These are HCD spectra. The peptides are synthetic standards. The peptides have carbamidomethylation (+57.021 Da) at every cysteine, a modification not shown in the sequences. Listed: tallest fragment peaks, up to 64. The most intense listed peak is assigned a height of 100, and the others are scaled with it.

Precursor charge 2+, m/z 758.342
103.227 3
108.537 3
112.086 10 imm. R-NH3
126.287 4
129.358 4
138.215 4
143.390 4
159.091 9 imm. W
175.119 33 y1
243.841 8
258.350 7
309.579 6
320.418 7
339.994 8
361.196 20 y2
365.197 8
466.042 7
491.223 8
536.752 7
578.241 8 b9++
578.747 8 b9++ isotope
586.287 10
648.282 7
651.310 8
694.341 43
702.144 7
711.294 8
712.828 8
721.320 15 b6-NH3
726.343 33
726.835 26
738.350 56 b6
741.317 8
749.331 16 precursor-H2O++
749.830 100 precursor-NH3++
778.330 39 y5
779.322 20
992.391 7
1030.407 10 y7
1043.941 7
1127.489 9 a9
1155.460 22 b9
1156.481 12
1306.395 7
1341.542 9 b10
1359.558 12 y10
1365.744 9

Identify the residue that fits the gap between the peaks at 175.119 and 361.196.
The match is tryptophan (W): gap 186.077, residue mass 186.079.

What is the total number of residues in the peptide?
It contains 11 residues.

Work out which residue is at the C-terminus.
Arginine (R)

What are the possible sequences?
RISEHDQCEWR
Match confidence: almost certain
Could also be: none

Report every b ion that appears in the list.
b6, b9 and b10.

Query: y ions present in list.
y1, y2, y5, y7 and y10.

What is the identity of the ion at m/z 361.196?
Identity of m/z 361.196: y2 - the last 2 residues (WR), charge 1+.

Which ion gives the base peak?
The ion at m/z 749.830 is precursor-NH3++, corresponding to the whole peptide after loss of ammonia.